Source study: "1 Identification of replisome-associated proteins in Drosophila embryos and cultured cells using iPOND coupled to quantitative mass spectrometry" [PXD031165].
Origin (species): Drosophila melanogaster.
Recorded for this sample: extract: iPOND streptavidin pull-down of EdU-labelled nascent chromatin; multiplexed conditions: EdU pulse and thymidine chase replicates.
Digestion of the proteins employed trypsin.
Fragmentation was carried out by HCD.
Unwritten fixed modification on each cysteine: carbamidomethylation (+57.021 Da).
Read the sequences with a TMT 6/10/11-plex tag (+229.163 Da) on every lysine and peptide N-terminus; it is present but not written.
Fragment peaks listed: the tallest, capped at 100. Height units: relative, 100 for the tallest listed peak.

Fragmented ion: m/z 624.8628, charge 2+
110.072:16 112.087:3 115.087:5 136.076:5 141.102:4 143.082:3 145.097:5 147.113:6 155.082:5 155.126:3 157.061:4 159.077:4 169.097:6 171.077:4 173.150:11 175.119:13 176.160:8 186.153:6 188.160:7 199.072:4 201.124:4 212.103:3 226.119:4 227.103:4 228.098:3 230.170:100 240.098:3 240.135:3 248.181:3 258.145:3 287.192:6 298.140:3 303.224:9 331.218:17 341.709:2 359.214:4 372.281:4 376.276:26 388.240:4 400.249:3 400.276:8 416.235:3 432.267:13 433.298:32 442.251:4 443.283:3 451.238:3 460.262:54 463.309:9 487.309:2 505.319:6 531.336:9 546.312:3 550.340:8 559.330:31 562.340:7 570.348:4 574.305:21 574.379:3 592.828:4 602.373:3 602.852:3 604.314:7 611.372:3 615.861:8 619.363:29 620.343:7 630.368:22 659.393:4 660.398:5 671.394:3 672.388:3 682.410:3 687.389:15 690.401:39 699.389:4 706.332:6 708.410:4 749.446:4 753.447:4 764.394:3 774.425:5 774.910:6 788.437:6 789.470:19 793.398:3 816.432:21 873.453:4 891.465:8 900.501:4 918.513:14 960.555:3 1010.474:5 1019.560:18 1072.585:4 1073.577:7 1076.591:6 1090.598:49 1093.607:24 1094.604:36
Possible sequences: {"TEVAGEGK": 0.99}
Modifications: only the fixed ones | Chemical formula: C48[13C]8H95N11[15N]2O18 | Error: -1.3 ppm | Organism: Drosophila melanogaster | Neutral mass: 1247.711 Da | Stretches of unproven order: none
Fragment ions: 230.170 tag ion | 303.224 a(1) | 331.218 b(1) | 376.276 y(1) | 432.267 a(2) | 433.298 y(2) | 442.251 b(2)-18 | 460.262 b(2) | 531.336 a(3) | 559.330 b(3) | 562.340 y(3) | 602.373 a(4) | 615.861 p-18^2 | 619.363 y(4) | 630.368 b(4) | 659.393 a(5) | 672.388 y(5)-18 | 687.389 b(5) | 690.401 y(5) | 788.437 a(6) | 789.470 y(6) | 816.432 b(6) | 873.453 b(7) | 900.501 y(7)-18 | 918.513 y(7)